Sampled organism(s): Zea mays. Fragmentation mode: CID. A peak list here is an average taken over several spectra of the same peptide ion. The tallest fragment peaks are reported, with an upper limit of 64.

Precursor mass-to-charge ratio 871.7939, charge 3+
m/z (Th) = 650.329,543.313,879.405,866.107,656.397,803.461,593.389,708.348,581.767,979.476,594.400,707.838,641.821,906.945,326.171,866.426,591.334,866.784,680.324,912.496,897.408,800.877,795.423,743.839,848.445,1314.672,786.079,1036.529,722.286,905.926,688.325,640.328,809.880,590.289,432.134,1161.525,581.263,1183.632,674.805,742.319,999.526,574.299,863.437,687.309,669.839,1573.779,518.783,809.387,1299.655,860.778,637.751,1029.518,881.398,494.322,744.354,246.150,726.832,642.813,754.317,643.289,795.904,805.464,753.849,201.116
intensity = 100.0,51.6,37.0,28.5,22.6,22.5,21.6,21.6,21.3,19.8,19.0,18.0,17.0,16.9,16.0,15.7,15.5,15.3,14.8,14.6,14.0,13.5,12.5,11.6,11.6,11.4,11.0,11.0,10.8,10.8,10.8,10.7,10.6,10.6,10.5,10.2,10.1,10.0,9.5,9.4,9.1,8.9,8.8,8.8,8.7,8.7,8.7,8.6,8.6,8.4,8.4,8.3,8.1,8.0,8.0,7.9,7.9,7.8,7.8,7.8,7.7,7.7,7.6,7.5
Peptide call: VPALIVFGDSTVDPGNNNFIPTVAR
Assignment confidence: probable, 90%
Molecular formula: C118H185N31O36 | Theoretical neutral mass: 2612.3599 Da | Explained intensity: 39% | Order not fixed by the main ion series: V1-I5, F7-D9, T11-V12, P14-N18, P21-V23, A24-R25
Peak labels: 246.15 y2; 543.31 y5; 656.40 y6; 803.46 y7; 1299.66 y12; 650.33 y12(2+); 707.84 y13(2+); 494.32 b5; 593.39 b6; 912.50 b9; 999.53 b10; 1314.67 b13; 641.82 y12-NH3(2+); 866.11 precursor-NH3(3+); 708.35 y13(2+) 13C